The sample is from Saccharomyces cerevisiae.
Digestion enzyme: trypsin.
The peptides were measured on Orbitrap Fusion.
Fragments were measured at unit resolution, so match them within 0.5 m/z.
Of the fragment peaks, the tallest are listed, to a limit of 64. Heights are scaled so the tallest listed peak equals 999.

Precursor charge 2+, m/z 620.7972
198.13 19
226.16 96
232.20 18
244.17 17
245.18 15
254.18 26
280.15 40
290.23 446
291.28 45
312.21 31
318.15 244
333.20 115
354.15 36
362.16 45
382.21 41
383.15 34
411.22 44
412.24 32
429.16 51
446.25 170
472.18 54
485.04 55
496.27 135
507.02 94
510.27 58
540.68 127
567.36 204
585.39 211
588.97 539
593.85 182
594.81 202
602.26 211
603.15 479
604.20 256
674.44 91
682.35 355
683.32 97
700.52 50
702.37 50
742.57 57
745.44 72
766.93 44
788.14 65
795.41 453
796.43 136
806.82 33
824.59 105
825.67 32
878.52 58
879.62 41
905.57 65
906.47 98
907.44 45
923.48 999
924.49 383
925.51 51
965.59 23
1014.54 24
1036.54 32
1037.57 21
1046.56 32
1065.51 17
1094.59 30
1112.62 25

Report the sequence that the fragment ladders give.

The precursor ion at m/z 620.7972 carries charge 2+, so its neutral mass is 1239.580 Da.

y ions in order from the C-terminus, measured from water plus a proton (19.018):
y ion 333.20: +314.18 = possibly K/Q + W
y ion 496.27: +163.07 = Y
y ion 567.36: +71.09 = A
y ion 682.35: +114.99 = D
y ion 795.41: +113.06 = L/I
y ion 923.48: +128.07 = K/Q
y ion 1036.54: +113.06 = L/I
Gap between the last y ion and the whole peptide (MH+): 204.05 = possibly F + G, or G + M(+15.99)

b series, N-terminal residue first, counted from a proton (1.007):
b2 318.15: +317.14 = possibly M + W
b3 446.25: +128.10 = K/Q
b5 674.44: +228.19 = possibly D + L/I, or E + V, or M + P, or N + N
b6 745.44: +71.00 = A
b8 965.59: +220.15 = possibly G + Y
b9 1094.59: +129.00 = E
From the last b ion to the whole peptide (MH+ - H2O): 127.99 = K/Q

Joining the ladders at b 965.59 and y 333.20: 57.20 = G

Result: <204.05>L(K/Q)LDAYGE(K/Q), incomplete where a mass is shown. L = Leu or Ile.

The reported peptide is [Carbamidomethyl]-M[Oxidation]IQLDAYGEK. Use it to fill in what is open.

204.05 Da is [Carbamidomethyl]-M[Oxidation], whose residues add up to 204.057.
Calculated mass 1239.581 Da; observed 1239.580 Da.

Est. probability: 0.85
Peak annotations: a(2) (290.23), b(2) (318.15), y(3) (333.20), b(3)-17 (429.16), b(3) (446.25), y(4) (496.27), y(5) (567.36), b(5) (674.44), y(6) (682.35), y(6) iso1 (683.32), b(6) (745.44), y(7) (795.41), y(7) iso1 (796.43), y(8)-18 (905.57), y(8)-17 (906.47), y(8)-17 iso1 (907.44), y(8) (923.48), y(8) iso1 (924.49), b(8) (965.59), y(9) (1036.54), y(9) iso1 (1037.57), b(9) (1094.59)